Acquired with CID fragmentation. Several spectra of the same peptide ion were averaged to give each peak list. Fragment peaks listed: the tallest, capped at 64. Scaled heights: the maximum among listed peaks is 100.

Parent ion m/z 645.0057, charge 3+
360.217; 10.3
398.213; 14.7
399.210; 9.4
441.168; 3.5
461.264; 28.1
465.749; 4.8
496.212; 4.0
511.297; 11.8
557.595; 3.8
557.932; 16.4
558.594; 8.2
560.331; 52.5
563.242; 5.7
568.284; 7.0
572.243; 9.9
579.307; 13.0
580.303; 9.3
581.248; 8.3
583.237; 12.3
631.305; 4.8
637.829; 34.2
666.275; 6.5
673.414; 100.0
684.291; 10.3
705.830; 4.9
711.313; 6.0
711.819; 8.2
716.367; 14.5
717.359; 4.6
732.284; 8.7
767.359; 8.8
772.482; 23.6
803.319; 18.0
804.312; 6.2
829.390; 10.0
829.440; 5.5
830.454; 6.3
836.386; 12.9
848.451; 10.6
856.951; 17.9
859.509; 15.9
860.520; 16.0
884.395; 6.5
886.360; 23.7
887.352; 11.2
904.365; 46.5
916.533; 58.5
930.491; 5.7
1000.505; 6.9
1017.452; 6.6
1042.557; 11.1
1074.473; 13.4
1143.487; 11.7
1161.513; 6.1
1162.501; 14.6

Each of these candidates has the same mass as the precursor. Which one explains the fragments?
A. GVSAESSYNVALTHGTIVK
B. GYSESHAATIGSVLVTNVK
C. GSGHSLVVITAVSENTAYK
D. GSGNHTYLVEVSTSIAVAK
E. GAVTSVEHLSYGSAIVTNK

B, GYSESHAATIGSVLVTNVK. In terms of matched b and y ions, the counts are 0 for A, 15 for B, 0 for C, 0 for D and 1 for E.

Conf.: high
Peak identities: y6 (673.41); y9 (916.53); y5 (560.33); b9 (904.37); y4 (461.26); b9-H2O (886.36); y7 (772.48); b8 (803.32); y17 2+ (856.95); y8 isotope (860.52); y8 (859.51); b11 (1074.47); b12-H2O (1143.49); b9-H2O isotope (887.35); y3 (360.22); b12-H2O 2+ (572.24); b7 (732.28); b12 2+ (581.25); b10 (1017.45); b8 isotope (804.31); b12 (1161.51); SESH internal (441.17)